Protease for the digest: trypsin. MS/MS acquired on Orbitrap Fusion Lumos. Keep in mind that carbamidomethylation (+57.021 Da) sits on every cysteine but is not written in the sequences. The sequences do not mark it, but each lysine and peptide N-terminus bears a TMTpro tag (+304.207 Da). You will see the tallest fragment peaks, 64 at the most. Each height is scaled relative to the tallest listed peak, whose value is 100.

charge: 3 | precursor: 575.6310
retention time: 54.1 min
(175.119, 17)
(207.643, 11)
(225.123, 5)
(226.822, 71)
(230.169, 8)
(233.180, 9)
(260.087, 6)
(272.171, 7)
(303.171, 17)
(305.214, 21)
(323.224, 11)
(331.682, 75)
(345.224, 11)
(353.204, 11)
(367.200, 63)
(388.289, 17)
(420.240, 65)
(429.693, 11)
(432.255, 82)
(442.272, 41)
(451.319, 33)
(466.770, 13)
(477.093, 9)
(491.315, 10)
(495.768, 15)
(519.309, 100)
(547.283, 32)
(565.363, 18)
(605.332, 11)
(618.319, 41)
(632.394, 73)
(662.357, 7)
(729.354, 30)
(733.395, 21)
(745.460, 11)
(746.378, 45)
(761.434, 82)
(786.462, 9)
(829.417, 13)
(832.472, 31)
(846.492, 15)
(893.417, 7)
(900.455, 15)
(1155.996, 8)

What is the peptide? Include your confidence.
DVLEAM(ox)QADSGIR
Est. probability: 0.99

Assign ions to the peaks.
175.12 is y1+, 345.22 is y3+, 432.26 is y4+, 547.28 is y5+, 618.32 is y6+, 746.38 is y7+, 893.42 is y8+, 420.24 is b1+, 519.31 is b2+, 632.39 is b3+, 761.43 is b4+, 832.47 is b5+, 729.35 is y7-NH3+, 829.42 is y8-CH4SO+, 900.46 is y9-CH4SO+, 491.32 is a2+, 260.09 is internal-DSG, 305.21 is whole tag

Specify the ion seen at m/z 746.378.
The annotation at m/z 746.378 is y7+, which stands for the last 7 residues (QADSGIR), charge 1+.

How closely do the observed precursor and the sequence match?
The theoretical value, m/z 575.6318, yields a relative error of -1.4 ppm.